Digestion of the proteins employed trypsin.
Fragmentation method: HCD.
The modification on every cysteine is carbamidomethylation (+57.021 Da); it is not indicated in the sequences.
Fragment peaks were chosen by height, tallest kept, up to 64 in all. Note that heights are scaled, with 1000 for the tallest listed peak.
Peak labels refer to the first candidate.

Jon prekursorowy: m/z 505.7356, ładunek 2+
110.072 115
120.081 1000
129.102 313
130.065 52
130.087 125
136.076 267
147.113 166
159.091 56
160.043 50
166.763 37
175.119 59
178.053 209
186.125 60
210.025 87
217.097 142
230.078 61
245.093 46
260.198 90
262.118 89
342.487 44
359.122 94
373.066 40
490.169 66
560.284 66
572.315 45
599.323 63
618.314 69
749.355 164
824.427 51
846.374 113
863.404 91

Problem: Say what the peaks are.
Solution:
mz,ion
147.113,y1 +K
260.198,y2 +I
618.314,y5 +NDE
749.355,y6 +M
863.404,y7 +N
262.118,b2 +FN
129.102,y1-H2O
130.087,y1-NH3
846.374,y7-NH3
245.093,b2-NH3
490.169,b4-NH3
230.078,internal-ND
359.122,internal-NDE
120.081,immonium F

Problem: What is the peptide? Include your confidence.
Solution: FNMNDEIK
Conf.: confident

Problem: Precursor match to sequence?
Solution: The error is +2.7 ppm relative to the theoretical m/z of 505.7342.

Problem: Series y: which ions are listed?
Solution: y1, y2, y5, y6 and y7.

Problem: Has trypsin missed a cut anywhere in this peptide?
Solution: Zero missed sites.